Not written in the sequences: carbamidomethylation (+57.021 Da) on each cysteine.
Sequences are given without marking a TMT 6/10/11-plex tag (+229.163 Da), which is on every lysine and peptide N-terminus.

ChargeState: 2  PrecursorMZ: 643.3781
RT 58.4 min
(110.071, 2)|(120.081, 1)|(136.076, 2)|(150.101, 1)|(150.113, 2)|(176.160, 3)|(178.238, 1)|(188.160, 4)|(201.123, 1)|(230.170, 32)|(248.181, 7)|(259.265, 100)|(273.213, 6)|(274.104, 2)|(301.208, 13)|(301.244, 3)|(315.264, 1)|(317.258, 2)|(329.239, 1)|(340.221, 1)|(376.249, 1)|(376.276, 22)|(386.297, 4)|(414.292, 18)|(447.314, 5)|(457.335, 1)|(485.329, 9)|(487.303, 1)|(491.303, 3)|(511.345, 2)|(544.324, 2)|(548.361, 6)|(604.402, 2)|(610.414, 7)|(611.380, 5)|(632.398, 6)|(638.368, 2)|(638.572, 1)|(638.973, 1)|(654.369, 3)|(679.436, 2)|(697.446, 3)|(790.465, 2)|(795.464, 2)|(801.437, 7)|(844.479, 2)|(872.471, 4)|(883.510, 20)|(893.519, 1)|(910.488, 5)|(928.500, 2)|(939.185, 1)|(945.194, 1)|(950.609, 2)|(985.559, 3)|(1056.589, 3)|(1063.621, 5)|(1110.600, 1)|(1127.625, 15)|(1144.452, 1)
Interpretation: ALAFYDK [good]
Calculated monoisotopic mass: 1284.7484 Da
Share of listed intensity explained: 39%
Backbone bonds with an ion: 6 of 6
Neutral mass: 1284.742 Da
Stretches of unproven order: none
Peaks accounted for:
376.28  y1 +K
491.30  y2 +D
654.37  y3 +Y
801.44  y4 +F
872.47  y5 +A
985.56  y6 +L
301.21  b1 +A
414.29  b2 +L
485.33  b3 +A
632.40  b4 +F
795.46  b5 +Y
910.49  b6 +D
273.21  a1
386.30  a2
457.34  a3
604.40  a4
120.08  imm. F
136.08  imm. Y
230.17  tag ion

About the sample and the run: Species: Bacillus subtilis PY79. Recorded for this sample: strain: PY79; material: mature spores; extract: high pH reversed-phase peptide fraction; fraction: 5. The enzyme used for digestion was trypsin. For these measurements the instrument was Orbitrap Fusion.